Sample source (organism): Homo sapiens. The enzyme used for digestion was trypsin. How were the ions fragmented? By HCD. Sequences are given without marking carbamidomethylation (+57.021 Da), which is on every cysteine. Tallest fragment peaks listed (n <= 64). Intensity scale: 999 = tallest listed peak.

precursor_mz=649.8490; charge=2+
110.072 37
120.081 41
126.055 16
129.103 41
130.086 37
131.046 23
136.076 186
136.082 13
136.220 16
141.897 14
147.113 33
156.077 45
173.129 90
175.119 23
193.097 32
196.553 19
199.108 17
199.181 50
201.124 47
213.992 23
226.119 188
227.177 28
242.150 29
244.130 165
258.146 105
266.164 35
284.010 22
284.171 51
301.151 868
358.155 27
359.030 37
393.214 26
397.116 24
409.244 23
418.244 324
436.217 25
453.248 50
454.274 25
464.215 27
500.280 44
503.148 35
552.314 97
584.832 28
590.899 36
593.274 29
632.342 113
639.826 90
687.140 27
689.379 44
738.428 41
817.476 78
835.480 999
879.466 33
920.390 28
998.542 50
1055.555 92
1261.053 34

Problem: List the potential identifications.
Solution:
- [Carbamyl]-SLGYPGVQAVHK [99%]

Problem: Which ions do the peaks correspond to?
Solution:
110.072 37 Imm-H
120.081 41 ?
126.055 16 ?
129.103 41 y1-H2O
130.086 37 y1-NH3
131.046 23 b1
136.076 186 Imm-Y
136.082 13 ?
136.220 16 ?
141.897 14 ?
147.113 33 y1
156.077 45 ?
173.129 90 ?
175.119 23 ?
193.097 32 ?
196.553 19 ?
199.108 17 ?
199.181 50 ?
201.124 47 ?
213.992 23 ?
226.119 188 b2-H2O
227.177 28 ?
242.150 29 ?
244.130 165 b2
258.146 105 ?
266.164 35 y2-H2O
284.010 22 ?
284.171 51 y2
301.151 868 b3
358.155 27 ?
359.030 37 ?
393.214 26 ?
397.116 24 ?
409.244 23 ?
418.244 324 y8^2
436.217 25 a4
453.248 50 int PGVQA
454.274 25 y4
464.215 27 b4
500.280 44 ?
503.148 35 ?
552.314 97 int PGVQAV
584.832 28 y11^2
590.899 36 ?
593.274 29 ?
632.342 113 ?
639.826 90 ?
687.140 27 ?
689.379 44 ?
738.428 41 y7
817.476 78 ?
835.480 999 y8
879.466 33 ?
920.390 28 ?
998.542 50 y9
1055.555 92 ?
1261.053 34 ?

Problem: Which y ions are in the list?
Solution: y1, y2, y4, y7, y8, y9 and y11.

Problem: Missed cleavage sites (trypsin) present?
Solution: No.

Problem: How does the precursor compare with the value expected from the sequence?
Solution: That is an error of +4.3 ppm, since the calculated m/z is 649.8462.

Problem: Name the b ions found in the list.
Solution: b1, b2, b3 and b4.